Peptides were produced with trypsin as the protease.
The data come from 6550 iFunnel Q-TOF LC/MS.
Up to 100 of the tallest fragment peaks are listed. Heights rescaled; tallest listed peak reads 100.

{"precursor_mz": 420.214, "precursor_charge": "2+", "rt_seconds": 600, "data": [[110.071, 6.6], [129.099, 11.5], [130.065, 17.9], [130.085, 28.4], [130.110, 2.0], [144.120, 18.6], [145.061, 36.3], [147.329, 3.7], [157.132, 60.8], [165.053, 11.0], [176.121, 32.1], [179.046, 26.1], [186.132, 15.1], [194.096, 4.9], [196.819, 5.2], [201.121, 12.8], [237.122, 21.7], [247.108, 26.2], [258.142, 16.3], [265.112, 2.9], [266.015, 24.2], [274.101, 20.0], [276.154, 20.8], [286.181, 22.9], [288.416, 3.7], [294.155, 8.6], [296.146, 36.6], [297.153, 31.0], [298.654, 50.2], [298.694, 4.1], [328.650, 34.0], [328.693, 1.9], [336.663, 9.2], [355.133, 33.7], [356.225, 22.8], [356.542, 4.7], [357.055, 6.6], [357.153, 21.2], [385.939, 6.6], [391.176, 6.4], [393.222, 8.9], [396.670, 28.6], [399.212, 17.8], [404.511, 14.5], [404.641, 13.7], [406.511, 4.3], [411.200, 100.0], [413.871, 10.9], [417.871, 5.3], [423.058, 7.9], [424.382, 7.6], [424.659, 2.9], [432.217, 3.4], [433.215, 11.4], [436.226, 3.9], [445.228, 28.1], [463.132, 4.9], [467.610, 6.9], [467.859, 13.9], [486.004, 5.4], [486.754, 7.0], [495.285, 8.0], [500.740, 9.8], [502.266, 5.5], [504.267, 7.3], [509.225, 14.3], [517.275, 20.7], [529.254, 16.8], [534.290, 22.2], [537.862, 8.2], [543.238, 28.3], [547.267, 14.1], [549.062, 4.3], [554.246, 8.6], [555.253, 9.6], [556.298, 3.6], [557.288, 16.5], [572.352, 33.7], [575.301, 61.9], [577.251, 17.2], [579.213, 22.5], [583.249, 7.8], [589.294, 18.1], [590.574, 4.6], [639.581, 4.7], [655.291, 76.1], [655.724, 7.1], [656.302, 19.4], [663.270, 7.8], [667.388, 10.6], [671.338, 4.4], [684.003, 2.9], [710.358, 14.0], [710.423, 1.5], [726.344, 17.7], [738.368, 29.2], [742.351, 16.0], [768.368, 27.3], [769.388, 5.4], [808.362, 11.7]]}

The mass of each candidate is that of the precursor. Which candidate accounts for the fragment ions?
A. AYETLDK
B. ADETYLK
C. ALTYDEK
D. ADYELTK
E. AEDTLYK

C, which is ALTYDEK.

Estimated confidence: 90%
Peak identities: 130.085 y1-NH3, 157.132 a2, 258.142 y2-H2O, 276.154 y2, 286.181 b3, 391.176 y3, 411.200 precursor-H2O++, 554.246 y4, 655.291 y5, 768.368 y6